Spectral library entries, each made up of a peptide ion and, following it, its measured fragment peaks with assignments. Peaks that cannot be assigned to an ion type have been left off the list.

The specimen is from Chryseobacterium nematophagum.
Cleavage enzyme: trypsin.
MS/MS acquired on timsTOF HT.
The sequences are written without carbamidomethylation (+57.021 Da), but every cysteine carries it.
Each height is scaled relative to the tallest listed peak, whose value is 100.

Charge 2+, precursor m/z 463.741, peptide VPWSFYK
1. 292.17[1] "y2-H2O"
2. 310.17[13] "y2"
3. 353.16[3] "internal PWS-H2O"
4. 371.17[10] "internal PWS"
5. 398.17[4] "internal SFY"
6. 403.18[6] "internal WSF-H2O"
7. 421.19[3] "internal WSF"
8. 457.24[19] "y3"
9. 518.24[7] "internal PWSF"
10. 526.27[2] "y4-H2O"
11. 544.28[54] "y4"
12. 584.26[2] "internal WSFY"
13. 599.30[2] "b5-H2O"
14. 617.31[3] "b5"
15. 681.31[9] "internal PWSFY"
16. 712.34[3] "y5-H2O"
17. 713.33[3] "y5-NH3"
18. 730.36[86] "y5"
19. 809.40[3] "y6-H2O"
20. 827.41[100] "y6"
Confidence in the match: near certain, 99%